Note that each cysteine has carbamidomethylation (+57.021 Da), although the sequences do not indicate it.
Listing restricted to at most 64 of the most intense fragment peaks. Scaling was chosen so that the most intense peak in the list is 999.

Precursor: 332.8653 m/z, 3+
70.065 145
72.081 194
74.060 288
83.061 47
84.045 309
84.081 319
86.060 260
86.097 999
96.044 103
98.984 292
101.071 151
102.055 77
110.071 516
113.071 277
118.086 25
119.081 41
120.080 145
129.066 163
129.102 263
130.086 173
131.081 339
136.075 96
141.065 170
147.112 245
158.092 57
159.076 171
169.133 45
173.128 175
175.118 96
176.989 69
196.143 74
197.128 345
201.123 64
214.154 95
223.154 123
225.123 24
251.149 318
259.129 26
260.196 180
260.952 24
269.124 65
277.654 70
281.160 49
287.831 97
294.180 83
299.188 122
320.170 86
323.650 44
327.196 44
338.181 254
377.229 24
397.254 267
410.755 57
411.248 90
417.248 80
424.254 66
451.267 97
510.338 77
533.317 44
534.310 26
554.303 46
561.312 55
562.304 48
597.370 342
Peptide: GTQISLHLK 99%
Modified residues: none; Formula: C44H77N13O13; Calculated monoisotopic mass: 995.5764 Da; Cleavages seen: 6 of 8; Organism: Mytilus edulis; Stretches of unproven order: G1-T2, Q3-I4
Fragment annotation: 147.112 y1, 74.060 y1(2+), 260.196 y2, 397.254 y3, 510.338 y4, 597.370 y5, 299.188 y5(2+), 159.076 b2, 129.102 y1-H2O, 130.086 y1-NH3, 410.755 y7-H2O(2+), 411.248 y7-NH3(2+), 141.065 b2-H2O, 269.124 b3-H2O, 131.081 a2, 173.128 IS-CO internal, 201.123 IS internal, 223.154 LH-CO internal, 251.149 LH internal, 320.170 SLH-H2O internal, 338.181 SLH internal, 451.267 ISLH internal, 84.045 imm Q-NH3, 84.081 imm K-NH3, 86.097 imm L/I, 101.071 imm Q, 110.071 imm H

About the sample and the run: Sample: Mytilus edulis. The sample: material: digestive gland mitochondria; extract: phosphoprotein enrichment; treatment: hypoxia-reoxygenation (10 min anoxia, 15 min reoxygenation). The sample was digested using trypsin. Measurements were performed with Q Exactive as the instrument.